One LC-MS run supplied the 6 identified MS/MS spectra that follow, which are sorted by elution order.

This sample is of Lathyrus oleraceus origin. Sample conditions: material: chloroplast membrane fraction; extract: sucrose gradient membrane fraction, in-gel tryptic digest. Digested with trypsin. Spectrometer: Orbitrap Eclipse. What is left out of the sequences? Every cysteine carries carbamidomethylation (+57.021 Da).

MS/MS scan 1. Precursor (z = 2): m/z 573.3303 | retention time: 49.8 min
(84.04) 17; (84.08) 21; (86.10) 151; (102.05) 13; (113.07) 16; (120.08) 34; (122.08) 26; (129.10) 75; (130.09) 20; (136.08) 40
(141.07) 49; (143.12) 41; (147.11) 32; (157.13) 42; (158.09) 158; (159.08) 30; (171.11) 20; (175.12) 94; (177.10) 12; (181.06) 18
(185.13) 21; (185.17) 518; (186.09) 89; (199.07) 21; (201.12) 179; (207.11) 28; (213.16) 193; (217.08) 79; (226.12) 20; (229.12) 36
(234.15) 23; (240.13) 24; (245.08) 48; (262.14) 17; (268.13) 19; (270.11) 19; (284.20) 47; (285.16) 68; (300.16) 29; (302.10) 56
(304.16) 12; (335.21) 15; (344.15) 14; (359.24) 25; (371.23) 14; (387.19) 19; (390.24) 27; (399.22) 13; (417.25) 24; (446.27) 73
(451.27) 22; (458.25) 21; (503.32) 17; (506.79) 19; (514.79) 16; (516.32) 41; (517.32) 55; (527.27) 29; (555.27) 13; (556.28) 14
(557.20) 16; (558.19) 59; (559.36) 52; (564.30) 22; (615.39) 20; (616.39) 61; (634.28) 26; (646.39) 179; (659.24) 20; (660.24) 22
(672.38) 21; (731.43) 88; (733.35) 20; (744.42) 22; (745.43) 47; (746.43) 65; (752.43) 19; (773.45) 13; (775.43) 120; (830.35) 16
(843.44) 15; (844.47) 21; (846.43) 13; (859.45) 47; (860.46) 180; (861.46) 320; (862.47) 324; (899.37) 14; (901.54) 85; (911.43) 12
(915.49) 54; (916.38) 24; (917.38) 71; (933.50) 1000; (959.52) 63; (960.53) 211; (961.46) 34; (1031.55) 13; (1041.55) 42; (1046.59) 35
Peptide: VIASESLSAIR
P(correct): 99%
Other possibilities: n/a
Monoisotopic mass: 1144.6452 Da
Precursor error: +0.7 ppm
Cleavages seen: 9 of 10
Source protein: Translation factor GUF1 homolog, chloroplastic (KIW84_051871, A0A9D4WN80)
Fragment ions: 84.04 = E-18 immonium, 86.10 = L/I immonium, 102.05 = E immonium, 141.07 = int AS-18, 157.13 = int IA-28, 158.09 = y1-17, 159.08 = int AS, 175.12 = y1, 185.13 = int IA, 185.17 = a2, 199.07 = int SE-18, 201.12 = int SL, 213.16 = b2, 217.08 = int SE, 284.20 = b3, 359.24 = y3, 371.23 = b4, 446.27 = y4, 458.25 = y9-18^2, 514.79 = y10-18^2, 559.36 = y5, 646.39 = y6, 775.43 = y7, 862.47 = y8, 915.49 = y9-18, 933.50 = y9, 1046.59 = y10
Another precursor seems to contribute: NAVDEVVLER (2+, m/z 572.30): 186.09 = b2, 285.16 = b3, 304.16 = y2, 417.25 = y3, 516.32 = y4, 615.39 = y5, 744.42 = y6, 859.45 = y7

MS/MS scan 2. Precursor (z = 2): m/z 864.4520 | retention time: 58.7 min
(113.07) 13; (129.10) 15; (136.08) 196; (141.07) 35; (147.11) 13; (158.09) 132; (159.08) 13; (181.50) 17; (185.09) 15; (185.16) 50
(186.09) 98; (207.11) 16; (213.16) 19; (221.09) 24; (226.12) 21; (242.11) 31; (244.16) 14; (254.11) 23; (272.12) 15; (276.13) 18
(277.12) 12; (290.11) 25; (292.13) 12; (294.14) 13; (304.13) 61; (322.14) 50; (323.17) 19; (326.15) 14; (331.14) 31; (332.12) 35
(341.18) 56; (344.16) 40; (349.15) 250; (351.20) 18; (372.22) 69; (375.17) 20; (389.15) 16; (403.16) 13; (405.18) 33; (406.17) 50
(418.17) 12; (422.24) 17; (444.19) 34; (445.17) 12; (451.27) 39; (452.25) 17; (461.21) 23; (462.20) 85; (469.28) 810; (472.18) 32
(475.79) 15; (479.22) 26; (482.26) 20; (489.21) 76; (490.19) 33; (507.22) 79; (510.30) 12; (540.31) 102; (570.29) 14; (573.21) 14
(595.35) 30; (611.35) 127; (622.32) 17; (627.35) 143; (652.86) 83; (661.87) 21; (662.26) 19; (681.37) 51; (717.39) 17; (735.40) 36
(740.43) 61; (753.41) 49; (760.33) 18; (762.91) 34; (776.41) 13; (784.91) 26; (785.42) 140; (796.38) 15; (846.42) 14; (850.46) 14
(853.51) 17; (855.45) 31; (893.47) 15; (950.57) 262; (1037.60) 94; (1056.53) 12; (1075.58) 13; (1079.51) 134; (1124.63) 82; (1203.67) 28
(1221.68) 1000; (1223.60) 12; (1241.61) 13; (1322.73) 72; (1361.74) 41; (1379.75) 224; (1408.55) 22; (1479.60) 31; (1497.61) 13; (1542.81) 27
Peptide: NAYGTPSSPLLSAPPQK
P(correct): 99%
Other possibilities: n/a
Monoisotopic mass: 1726.8890 Da
Precursor error: +0.3 ppm
Cleavages seen: 14 of 16
Source protein: Thylakoid lumenal protein TL20.3, chloroplastic (KIW84_025236, A0A9D4YLC0)
Fragment ions: 129.10 = y1-18, 136.08 = Y immonium, 141.07 = int GT-18, 147.11 = y1, 158.09 = a2, 159.08 = int GT, 185.09 = int PS, 186.09 = b2, 221.09 = int YG, 226.12 = int PQ, 254.11 = int PSS-18, 272.12 = int PSS, 292.13 = int AYG, 304.13 = int YGT-18, 322.14 = int YGT, 323.17 = int PPQ, 331.14 = b3-18, 332.12 = b3-17, 349.15 = b3, 372.22 = y3, 389.15 = b4-17, 406.17 = b4, 451.27 = y4-18, 452.25 = y4-17, 469.28 = y4, 475.79 = y9^2, 479.22 = a5, 482.26 = int PSSPL, 489.21 = b5-18, 490.19 = b5-17, 507.22 = b5, 510.30 = y10-18^2, 540.31 = y5, 595.35 = int PSSPLL, 611.35 = y12^2, 627.35 = y6, 652.86 = y13-18^2, 661.87 = y13^2, 681.37 = y14-18^2, 740.43 = y7, 760.33 = b8-18, 762.91 = y15-18^2, 853.51 = y8, 855.45 = p-18^2, 950.57 = y9, 1037.60 = y10, 1124.63 = y11, 1203.67 = y12-18, 1221.68 = y12, 1241.61 = b13-18, 1322.73 = y13, 1361.74 = y14-18, 1379.75 = y14, 1542.81 = y15

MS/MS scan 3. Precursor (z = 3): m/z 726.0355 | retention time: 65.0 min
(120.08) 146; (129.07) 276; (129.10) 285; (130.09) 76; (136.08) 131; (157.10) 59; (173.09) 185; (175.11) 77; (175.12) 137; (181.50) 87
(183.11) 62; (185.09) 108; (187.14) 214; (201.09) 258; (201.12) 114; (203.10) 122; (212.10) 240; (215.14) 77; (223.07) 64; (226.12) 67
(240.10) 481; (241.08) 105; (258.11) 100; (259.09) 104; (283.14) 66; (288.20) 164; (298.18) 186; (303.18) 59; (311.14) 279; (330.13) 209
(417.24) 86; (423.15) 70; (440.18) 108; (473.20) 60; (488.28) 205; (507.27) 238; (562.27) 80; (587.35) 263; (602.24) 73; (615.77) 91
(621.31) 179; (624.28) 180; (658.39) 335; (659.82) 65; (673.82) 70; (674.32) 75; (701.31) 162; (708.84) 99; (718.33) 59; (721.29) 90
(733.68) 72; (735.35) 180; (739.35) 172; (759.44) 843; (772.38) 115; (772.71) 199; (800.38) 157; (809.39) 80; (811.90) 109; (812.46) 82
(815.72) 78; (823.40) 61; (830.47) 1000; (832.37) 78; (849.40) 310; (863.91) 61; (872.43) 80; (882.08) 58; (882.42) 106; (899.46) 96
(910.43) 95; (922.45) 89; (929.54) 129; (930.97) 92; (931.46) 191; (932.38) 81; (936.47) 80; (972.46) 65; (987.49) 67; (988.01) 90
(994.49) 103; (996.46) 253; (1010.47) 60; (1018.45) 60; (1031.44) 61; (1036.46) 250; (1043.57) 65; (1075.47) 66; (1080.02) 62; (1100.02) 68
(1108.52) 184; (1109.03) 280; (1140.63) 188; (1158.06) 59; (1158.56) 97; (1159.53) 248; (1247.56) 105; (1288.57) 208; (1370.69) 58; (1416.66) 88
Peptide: TTITM[+15.9949]DKNDPNVATAVAELR
P(correct): 99%
Other possibilities: n/a
Monoisotopic mass: 2175.0841 Da
Precursor error: +0.2 ppm
Cleavages seen: 12 of 19
Source protein: Photosystem II repair protein PSB27-H1, chloroplastic (KIW84_070972, A0A9D4VHL1)
Fragment ions: 175.11 = a2, 175.12 = y1, 185.09 = b2-18, 203.10 = b2, 288.20 = y2, 298.18 = b3-18, 417.24 = y3, 473.20 = int DKND, 488.28 = y4, 587.35 = y5, 615.77 = b11-17^2, 624.28 = b11^2, 658.39 = y6, 673.82 = b12^2, 674.32 = b12^2 isotope, 759.44 = y7, 812.46 = y8-18, 830.47 = y8, 922.45 = y17-17^2, 929.54 = y9, 930.97 = y17^2, 931.46 = y17^2 isotope, 972.46 = b9-64, 987.49 = y18^2, 1018.45 = b9-18, 1036.46 = b9, 1140.63 = y11, 1247.56 = b11

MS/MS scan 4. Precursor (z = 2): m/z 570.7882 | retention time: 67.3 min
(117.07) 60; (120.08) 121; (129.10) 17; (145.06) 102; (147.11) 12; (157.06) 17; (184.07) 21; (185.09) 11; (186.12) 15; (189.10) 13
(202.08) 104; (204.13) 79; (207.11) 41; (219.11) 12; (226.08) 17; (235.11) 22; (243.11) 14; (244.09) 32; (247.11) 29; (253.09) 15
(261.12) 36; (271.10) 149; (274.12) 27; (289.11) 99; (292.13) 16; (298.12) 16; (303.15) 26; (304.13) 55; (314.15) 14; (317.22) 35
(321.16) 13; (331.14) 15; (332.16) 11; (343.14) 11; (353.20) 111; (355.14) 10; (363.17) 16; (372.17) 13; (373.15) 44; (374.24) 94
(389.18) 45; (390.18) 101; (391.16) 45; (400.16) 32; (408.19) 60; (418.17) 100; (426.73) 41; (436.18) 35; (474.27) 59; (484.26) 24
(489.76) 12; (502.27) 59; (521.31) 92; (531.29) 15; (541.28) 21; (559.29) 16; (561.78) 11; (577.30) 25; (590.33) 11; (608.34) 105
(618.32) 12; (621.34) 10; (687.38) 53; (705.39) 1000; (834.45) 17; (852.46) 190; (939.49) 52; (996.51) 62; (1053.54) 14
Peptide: SGGSFPSFGLGK
P(correct): 99%
Other possibilities: n/a
Monoisotopic mass: 1139.5611 Da
Precursor error: +0.6 ppm
Cleavages seen: 11 of 11
Source protein: NAD(P)-binding domain-containing protein (KIW84_075688, A0A9D4ZZT6)
Fragment ions: 117.07 = a2, 120.08 = F immonium, 129.10 = y1-18, 145.06 = b2, 147.11 = y1, 184.07 = b3-18, 185.09 = int PS, 186.12 = y2-18, 202.08 = b3, 204.13 = y2, 207.11 = int SF-28, 235.11 = int SF, 261.12 = a4, 271.10 = b4-18, 274.12 = int GSF-18, 289.11 = b4, 292.13 = int GSF, 314.15 = int SFP-18, 317.22 = y3, 332.16 = int SFP, 353.20 = y7^2, 374.24 = y4, 389.18 = int GSFP, 408.19 = a5, 418.17 = b5-18, 426.73 = y8^2, 436.18 = b5, 489.76 = y10-18^2, 502.27 = int PSFGL, 521.31 = y5, 559.29 = int PSFGLG, 561.78 = p-18^2, 590.33 = y6-18, 608.34 = y6, 687.38 = y7-18, 705.39 = y7, 834.45 = y8-18, 852.46 = y8, 939.49 = y9, 996.51 = y10, 1053.54 = y11

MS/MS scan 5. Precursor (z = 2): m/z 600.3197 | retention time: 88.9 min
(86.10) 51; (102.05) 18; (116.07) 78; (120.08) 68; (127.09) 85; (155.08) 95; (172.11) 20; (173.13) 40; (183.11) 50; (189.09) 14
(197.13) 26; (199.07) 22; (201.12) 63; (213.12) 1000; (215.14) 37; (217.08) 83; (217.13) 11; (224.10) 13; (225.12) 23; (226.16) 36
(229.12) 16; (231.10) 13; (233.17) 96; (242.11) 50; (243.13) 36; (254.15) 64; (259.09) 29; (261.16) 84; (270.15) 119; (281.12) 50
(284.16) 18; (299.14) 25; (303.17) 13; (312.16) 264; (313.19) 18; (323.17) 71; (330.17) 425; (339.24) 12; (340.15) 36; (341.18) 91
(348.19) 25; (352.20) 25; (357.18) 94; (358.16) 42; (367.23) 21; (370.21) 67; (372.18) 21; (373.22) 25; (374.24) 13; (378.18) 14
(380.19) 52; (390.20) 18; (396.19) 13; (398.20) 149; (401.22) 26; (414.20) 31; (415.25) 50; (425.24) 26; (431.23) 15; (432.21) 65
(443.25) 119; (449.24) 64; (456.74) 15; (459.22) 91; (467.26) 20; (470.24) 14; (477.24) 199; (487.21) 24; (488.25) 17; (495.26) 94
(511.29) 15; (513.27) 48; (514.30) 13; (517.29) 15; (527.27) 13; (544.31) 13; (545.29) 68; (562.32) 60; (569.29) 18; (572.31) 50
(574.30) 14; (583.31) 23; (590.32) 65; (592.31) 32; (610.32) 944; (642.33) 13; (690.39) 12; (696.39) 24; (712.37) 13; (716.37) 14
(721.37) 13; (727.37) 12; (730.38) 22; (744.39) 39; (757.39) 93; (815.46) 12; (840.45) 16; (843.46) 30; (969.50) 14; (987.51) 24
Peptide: ISELFPGVSGPP
P(correct): 99%
Other possibilities: n/a
Monoisotopic mass: 1198.6234 Da
Precursor error: +1.2 ppm
Cleavages seen: 10 of 11
Fragment ions: 86.10 = L/I immonium, 102.05 = E immonium, 116.07 = y1, 120.08 = F immonium, 127.09 = int PG-28, 155.08 = int PG, 173.13 = a2, 183.11 = b2-18, 189.09 = int SE-28, 199.07 = int SE-18, 201.12 = b2, 213.12 = y2, 215.14 = int EL-28, 217.08 = int SE, 224.10 = int SGP-18, 225.12 = int EL-18, 233.17 = int LF-28, 242.11 = int SGP, 243.13 = int EL, 254.15 = int PGV, 261.16 = int LF, 270.15 = y3, 312.16 = b3-18, 330.17 = b3, 341.18 = int PGVS, 357.18 = y4, 390.20 = int ELF, 398.20 = int PGVSG, 401.22 = int FPGV, 415.25 = a4, 425.24 = b4-18, 443.25 = b4, 477.24 = int SELF, 495.26 = y6-18, 513.27 = y6, 562.32 = a5, 572.31 = b5-18, 590.32 = b5, 592.31 = y7-18, 610.32 = y7, 744.39 = b7, 757.39 = y8, 815.46 = a8, 843.46 = b8, 969.50 = b10-18, 987.51 = b10

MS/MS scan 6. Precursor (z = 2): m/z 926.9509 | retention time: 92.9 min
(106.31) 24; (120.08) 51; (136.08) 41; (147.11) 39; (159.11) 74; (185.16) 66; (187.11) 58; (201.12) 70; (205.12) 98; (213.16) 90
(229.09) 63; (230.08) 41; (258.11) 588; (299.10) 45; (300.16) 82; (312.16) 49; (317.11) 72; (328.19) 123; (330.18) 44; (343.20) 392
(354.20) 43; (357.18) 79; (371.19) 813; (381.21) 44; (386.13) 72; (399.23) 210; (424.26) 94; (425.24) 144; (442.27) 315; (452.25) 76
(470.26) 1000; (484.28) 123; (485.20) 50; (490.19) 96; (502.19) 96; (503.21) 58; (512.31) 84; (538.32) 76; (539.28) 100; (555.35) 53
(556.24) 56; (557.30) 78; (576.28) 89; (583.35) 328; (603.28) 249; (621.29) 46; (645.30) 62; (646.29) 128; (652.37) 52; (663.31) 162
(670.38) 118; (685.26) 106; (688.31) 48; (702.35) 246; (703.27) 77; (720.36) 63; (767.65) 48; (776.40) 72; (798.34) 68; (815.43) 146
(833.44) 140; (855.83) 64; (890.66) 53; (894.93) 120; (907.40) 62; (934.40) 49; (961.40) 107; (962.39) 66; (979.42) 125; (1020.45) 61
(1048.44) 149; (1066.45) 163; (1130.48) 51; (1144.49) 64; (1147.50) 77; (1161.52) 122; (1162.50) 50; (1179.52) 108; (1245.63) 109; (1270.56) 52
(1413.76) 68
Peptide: AADLVISYLNNASDNSVS
P(correct): 90%
Other possibilities: n/a
Monoisotopic mass: 1851.8850 Da
Precursor error: +1.2 ppm
Cleavages seen: 7 of 17
Source protein: Protoporphyrinogen oxidase (KIW84_035326, A0A9D4Y5T2)
Fragment ions: 136.08 = Y immonium, 187.11 = y2-18, 205.12 = y2, 258.11 = b3, 299.10 = int SDN-18, 300.16 = int ADL, 317.11 = int SDN, 328.19 = int DLV, 343.20 = a4, 371.19 = b4, 399.23 = int ADLV, 442.27 = a5, 452.25 = b5-18, 470.26 = b5, 503.21 = y5-18, 555.35 = a6, 583.35 = b6, 652.37 = b7-18, 670.38 = b7, 815.43 = b8-18, 833.44 = b8, 1020.45 = y10, 1270.56 = y12